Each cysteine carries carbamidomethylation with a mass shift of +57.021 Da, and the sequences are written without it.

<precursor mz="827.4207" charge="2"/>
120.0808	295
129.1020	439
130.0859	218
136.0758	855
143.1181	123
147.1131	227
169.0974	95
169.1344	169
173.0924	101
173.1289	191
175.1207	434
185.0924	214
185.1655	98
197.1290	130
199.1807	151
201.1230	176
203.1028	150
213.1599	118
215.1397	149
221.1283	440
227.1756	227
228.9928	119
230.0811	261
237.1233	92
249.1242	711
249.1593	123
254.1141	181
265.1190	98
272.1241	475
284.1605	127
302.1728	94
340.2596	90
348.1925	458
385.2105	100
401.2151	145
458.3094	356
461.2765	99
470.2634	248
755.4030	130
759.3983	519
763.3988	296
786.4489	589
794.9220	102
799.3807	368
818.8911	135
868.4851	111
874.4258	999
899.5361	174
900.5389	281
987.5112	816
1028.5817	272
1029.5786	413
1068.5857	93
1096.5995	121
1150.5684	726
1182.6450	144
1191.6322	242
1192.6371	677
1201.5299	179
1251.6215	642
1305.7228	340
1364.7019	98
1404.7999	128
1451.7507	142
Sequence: TTSLTYIDGEN(deam)GILR, 0.98
Modifications: deamidation on N11 | Formula: C71H116N18O27 | Precursor mass error: +0.7 ppm | Matched intensity: 39% | Bonds covered: 9 of 14 | Residues whose order the peaks leave open: G9-N11, G12-L14
Ions assigned:
Imm-Y 136.08
y1 175.12
b2-18 185.09
b2 203.10
b3-18 272.12
TSL-18 internal 284.16
TSL internal 302.17
b4-18 385.21
y4 458.31
y7 759.40
y8 874.43
y9 987.51
y10 1150.57
y11 1251.62
y12 1364.70
y13 1451.75

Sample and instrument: The protease used was trypsin. Mass spectrometer Orbitrap Exploris 480, fragmentation HCD.